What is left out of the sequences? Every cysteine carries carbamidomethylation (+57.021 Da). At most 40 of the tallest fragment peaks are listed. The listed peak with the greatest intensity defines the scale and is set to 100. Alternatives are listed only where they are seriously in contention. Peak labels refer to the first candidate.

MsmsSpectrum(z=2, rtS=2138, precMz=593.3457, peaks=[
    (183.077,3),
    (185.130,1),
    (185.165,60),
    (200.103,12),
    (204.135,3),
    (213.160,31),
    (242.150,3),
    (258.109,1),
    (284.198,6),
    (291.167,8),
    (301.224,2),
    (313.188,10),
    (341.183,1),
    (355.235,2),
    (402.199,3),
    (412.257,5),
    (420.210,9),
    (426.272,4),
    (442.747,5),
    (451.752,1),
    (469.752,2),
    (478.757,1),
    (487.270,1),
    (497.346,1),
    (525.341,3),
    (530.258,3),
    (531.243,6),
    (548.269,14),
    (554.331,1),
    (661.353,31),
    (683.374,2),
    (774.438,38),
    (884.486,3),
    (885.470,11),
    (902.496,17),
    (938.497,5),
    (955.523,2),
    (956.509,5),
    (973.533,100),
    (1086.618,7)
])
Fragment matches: int. IA (185.130) | a(2) (185.165) | int. AQ (200.103) | y(2) (204.135) | b(2) (213.160) | int. QL (242.150) | int. QE (258.109) | b(3) (284.198) | y(3) (291.167) | int. IAQ (313.188) | int. QLL (355.235) | y(4)-18 (402.199) | b(4) (412.257) | y(4) (420.210) | int. IAQL (426.272) | y(8)-18^2 (442.747) | y(8)^2 (451.752) | y(9)-17^2 (478.757) | y(9)^2 (487.270) | a(5) (497.346) | b(5) (525.341) | y(5)-18 (530.258) | y(5)-17 (531.243) | y(5) (548.269) | y(6) (661.353) | y(7) (774.438) | y(8)-18 (884.486) | y(8)-17 (885.470) | y(8) (902.496) | y(9)-18 (955.523) | y(9)-17 (956.509) | y(9) (973.533) | y(10) (1086.618)
Top hit: VIAQLLQESGK (99%)
Modified residues: none
Bonds covered: 9 of 10
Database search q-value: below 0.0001
Source protein: Prohibitin (CTHT_0057460, G0SCJ5)
Residues: 277-287
Protein's organism: Chaetomium thermophilum
Precursor neutral mass: 1184.677 Da
Order not fixed by the main ion series: G10-K11

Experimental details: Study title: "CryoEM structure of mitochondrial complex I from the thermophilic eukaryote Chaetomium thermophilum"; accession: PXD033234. The sample was obtained from Thermochaetoides thermophila. Sample details: material: purified mitochondrial complex I. Digestion was done with trypsin. Fragment spectra were generated by HCD and measured on Orbitrap Fusion Lumos.